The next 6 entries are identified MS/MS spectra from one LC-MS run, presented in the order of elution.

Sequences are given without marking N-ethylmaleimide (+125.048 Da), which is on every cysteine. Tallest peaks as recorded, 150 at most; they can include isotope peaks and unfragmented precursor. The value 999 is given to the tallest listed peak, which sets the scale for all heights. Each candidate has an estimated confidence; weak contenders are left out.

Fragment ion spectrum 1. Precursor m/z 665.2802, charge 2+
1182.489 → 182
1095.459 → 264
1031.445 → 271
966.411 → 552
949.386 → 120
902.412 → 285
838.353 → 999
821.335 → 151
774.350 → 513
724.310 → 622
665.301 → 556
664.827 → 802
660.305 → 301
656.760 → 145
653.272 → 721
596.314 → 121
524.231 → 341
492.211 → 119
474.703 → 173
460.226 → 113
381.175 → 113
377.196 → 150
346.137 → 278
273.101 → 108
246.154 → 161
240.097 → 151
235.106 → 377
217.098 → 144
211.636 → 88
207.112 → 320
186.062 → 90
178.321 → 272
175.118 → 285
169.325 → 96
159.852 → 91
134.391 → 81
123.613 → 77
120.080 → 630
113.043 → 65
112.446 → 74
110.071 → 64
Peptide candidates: {"FSEQNAEM[Oxidation]MAR": "probable, 85%", "FSEQNAEMM[Oxidation]AR": "outside chance, 15%"}
The doubt is over which residue is modified.
Modifications: oxidation on M8; Calculated mass: 1328.5489 Da; Error: -2.3 ppm; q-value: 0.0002; Protein match: Mitochondrial import inner membrane translocase subunit (FGENESH: predicted gene_11.335, A0A061B2H9); Residues: 76-86; Organism: Rhodotorula toruloides; Neutral mass: 1328.546 Da
Fragment matches under the best match:
imm(F) 120.080
y1 175.118
a2 207.112
b2-H2O 217.098
b2 235.106
y2 246.154
b3-H2O 346.137
y3 377.196
y8-H2O^2 474.703
b4 492.211
y4 524.231
y5 653.272
precursor-NH3^2 656.760
y6 724.310
y7-CH4SO 774.350
y7-NH3 821.335
y7 838.353
y8-CH4SO 902.412
y8-NH3 949.386
y8 966.411
y9 1095.459
y10 1182.489

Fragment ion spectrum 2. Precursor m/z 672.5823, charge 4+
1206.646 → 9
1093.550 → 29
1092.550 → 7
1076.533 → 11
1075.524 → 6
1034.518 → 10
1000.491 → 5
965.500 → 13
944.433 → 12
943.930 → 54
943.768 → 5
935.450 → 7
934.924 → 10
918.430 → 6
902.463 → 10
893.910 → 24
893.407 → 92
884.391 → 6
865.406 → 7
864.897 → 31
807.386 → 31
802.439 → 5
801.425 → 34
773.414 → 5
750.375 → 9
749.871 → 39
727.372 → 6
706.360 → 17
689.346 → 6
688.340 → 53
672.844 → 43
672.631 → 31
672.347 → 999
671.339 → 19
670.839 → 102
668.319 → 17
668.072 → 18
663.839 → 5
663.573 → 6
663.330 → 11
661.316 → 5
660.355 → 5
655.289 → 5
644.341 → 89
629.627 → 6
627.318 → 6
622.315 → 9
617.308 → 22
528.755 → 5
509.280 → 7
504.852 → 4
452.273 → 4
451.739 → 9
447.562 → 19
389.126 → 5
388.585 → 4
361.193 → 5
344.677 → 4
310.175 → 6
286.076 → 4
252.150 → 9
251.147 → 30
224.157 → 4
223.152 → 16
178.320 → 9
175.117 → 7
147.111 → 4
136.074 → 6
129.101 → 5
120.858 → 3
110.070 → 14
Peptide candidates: {"RANFGAALTGDDSAPSTATRPPPSSSR": "probable, 90%"}
Modifications: none; Calculated mass: 2686.3059 Da; Error: -2.2 ppm; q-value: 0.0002; Protein match: RING-type E3 ubiquitin transferase (FGENESH: predicted gene_4.125, A0A0K3CC63); Residues: 4-30; Organism: Rhodotorula toruloides; Neutral mass: 2686.300 Da
Fragment matches:
y1 175.117
b7^2 344.677
internal TGDD 389.126
y13^3 447.562
b9^2 451.739
b11-H2O^2 528.755
b6 617.308
y12^2 622.315
y19^3 629.627
precursor-H2O^4 668.072
precursor-NH3^4 668.319
y13^2 670.839
y13^2+i 671.339
b7 688.340
b7+i 689.346
y14^2 706.360
y7 727.372
y15^2 749.871
y15^2+i 750.375
b8 801.425
y16^2 807.386
y17^2 864.897
y17^2+i 865.406
y18-H2O^2 884.391
y18^2 893.407
y18^2+i 893.910
b9 902.463
y19-H2O^2 934.924
y19^2 943.930
y19^2+i 944.433

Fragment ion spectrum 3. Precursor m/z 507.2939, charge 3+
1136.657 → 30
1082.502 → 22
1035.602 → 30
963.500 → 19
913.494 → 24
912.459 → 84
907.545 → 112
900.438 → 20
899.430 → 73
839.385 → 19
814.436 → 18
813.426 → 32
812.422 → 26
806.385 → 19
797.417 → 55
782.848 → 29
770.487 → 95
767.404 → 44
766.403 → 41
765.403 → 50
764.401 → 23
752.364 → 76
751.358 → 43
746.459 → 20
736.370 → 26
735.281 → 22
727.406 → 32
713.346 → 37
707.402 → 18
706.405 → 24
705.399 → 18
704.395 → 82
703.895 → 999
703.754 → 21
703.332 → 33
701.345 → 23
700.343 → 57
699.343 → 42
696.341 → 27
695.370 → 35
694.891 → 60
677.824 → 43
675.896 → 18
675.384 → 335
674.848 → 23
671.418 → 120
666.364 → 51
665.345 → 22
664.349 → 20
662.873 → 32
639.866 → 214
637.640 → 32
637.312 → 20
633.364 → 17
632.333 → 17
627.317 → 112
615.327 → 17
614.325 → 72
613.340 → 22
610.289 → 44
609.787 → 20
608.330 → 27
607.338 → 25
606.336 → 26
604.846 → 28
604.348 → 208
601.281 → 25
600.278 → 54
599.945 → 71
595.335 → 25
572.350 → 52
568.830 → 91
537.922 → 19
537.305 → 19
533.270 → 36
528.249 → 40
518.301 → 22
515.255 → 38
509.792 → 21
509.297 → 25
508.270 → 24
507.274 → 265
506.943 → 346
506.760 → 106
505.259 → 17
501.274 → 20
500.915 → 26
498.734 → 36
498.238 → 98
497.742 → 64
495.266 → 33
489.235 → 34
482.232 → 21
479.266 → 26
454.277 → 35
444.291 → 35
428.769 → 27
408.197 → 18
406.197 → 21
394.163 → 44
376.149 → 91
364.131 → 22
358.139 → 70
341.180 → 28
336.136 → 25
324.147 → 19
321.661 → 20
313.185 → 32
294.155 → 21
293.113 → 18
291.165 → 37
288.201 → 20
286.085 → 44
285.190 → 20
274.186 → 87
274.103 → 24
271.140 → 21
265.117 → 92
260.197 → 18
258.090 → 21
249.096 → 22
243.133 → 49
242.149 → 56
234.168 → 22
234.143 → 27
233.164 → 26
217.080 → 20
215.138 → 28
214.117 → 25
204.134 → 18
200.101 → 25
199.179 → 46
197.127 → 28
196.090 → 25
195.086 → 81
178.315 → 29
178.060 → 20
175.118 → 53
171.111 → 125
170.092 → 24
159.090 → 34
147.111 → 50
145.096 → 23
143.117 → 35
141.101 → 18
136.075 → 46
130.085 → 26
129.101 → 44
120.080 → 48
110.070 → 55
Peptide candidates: {"IGAAATQHVVQGLVR": "secure, 99%"}
Modifications: none; Calculated mass: 1518.8631 Da; Error: -2.1 ppm; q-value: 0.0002; Neutral mass: 1518.860 Da
Fragment matches:
imm(H) 110.070
a2 143.117
b2 171.111
y1 175.118
internal GAA 200.101
internal AAA 214.117
b3 242.149
internal GAAA 271.140
y2 274.186
a4 285.190
b4 313.185
y4 444.291
y8^2 454.277
y9-NH3^2 509.792
y9^2 518.301
y10^2 568.830
y5 572.350
y11^2 604.348
y11^2+i 604.846
y12^2 639.866
y6 671.418
y13^2 675.384
y14-H2O^2 694.891
y14^2 703.895
y14^2+i 704.395
y7 770.487
y8 907.545
y9 1035.602
y10 1136.657
Another precursor seems to contribute: GHVNVVVIGHVDSGK [z=3] - y1 147.111, b2 195.086, y2 204.134, y3 291.165, b3 294.155, b4 408.197, y5 505.259, b6 606.336, y7 699.343, b7 705.399, y8 812.422

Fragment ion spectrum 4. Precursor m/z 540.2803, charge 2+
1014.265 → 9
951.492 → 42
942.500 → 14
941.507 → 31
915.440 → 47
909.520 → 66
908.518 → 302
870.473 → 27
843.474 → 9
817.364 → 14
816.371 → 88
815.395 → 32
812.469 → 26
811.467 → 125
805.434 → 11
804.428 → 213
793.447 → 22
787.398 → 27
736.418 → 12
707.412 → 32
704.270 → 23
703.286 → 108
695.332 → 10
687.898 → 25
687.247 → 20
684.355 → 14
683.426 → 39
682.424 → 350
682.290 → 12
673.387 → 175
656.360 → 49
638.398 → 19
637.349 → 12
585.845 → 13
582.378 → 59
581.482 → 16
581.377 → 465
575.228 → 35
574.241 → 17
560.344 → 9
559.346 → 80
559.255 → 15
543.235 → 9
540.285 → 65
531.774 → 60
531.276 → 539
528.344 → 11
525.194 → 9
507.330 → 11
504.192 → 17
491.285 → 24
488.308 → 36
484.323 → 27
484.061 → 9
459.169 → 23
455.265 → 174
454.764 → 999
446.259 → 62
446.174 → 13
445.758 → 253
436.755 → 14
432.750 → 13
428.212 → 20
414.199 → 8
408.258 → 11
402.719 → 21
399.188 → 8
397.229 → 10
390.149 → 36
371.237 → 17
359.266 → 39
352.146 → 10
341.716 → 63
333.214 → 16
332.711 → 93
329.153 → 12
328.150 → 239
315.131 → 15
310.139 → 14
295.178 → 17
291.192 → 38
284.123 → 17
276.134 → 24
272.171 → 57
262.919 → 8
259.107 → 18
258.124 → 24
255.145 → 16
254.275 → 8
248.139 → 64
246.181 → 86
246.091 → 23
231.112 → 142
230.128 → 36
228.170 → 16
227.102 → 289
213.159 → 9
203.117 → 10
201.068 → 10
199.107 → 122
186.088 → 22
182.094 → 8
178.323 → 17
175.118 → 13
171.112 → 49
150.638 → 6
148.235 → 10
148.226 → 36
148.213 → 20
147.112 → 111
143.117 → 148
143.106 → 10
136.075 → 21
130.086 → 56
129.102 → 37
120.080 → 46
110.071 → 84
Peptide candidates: {"QFMNAEIVK": "secure, 99%"}
Modifications: none; Calculated mass: 1078.5481 Da; Error: -1.9 ppm; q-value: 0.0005; Neutral mass: 1078.546 Da
Fragment matches:
imm(F) 120.080
y1-H2O 129.102
y1-NH3 130.086
y1 147.112
y2-H2O 228.170
y2 246.181
a2 248.139
b2-H2O 258.124
b2-NH3 259.107
b2 276.134
internal NAE 315.131
y3 359.266
b3-NH3 390.149
y7^2 402.719
internal NAEI 428.212
y4 488.308
b4-NH3 504.192
precursor-H2O^2 531.276
precursor-H2O^2+i 531.774
precursor^2 540.285
y5 559.346
y5+i 560.344
b5-H2O 574.241
b5-NH3 575.228
y6-NH3 656.360
y6 673.387
b6-H2O 703.286
b6-NH3 704.270
y7-NH3 787.398
y7 804.428
y7+i 805.434
b7-H2O 816.371
b7-NH3 817.364
b8-H2O 915.440
y8 951.492

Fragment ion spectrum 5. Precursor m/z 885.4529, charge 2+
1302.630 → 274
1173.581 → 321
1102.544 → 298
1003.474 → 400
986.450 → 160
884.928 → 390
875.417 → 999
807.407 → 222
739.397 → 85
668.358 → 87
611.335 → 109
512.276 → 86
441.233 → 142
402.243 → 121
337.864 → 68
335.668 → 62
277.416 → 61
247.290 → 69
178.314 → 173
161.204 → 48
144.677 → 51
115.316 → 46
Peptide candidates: {"GVPTLEAVQPSSSDGGIR": "probable, 90%"}
Modifications: none; Calculated mass: 1768.8955 Da; Error: -2.4 ppm; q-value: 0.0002; Neutral mass: 1768.891 Da
Fragment matches:
y4 402.243
internal PTLE 441.233
internal PTLEAV 611.335
b7 668.358
y16^2 807.407
y9 875.417
y10-NH3 986.450
y10 1003.474
y11 1102.544
y12 1173.581
y13 1302.630

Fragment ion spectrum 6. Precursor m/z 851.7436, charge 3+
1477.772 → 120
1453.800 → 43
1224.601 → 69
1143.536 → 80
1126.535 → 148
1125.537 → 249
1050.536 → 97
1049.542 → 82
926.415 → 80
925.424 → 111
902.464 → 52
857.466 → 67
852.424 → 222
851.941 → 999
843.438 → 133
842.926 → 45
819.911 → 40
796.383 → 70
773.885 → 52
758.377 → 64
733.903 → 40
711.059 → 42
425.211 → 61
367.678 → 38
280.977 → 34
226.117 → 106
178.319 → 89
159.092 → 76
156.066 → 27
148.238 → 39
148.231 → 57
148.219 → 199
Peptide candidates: {"TRDASVQVGNDWVSLEEIEYSR": "probable, 90%"}
Modifications: none; Calculated mass: 2552.2143 Da; Error: -2.1 ppm; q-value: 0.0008; Neutral mass: 2552.209 Da
Fragment matches:
imm(W) 159.092
y3 425.211
b7 758.377
y6 796.383
y7 925.424
y9 1125.537
y9+i 1126.535
b11 1143.536
y10 1224.601

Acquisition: Species listed for the study: Yarrowia lipolytica and Rhodotorula toruloides. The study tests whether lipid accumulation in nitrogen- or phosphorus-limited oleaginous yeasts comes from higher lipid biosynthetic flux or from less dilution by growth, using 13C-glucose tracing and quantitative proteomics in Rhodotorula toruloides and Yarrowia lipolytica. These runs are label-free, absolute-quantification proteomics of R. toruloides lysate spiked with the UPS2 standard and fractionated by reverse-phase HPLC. Recorded for this sample: strain: IFO0880; material: cells; method: label-free data-dependent acquisition, Orbitrap Fusion Lumos. Protein cleavage by trypsin. The experiment used HCD for fragmentation.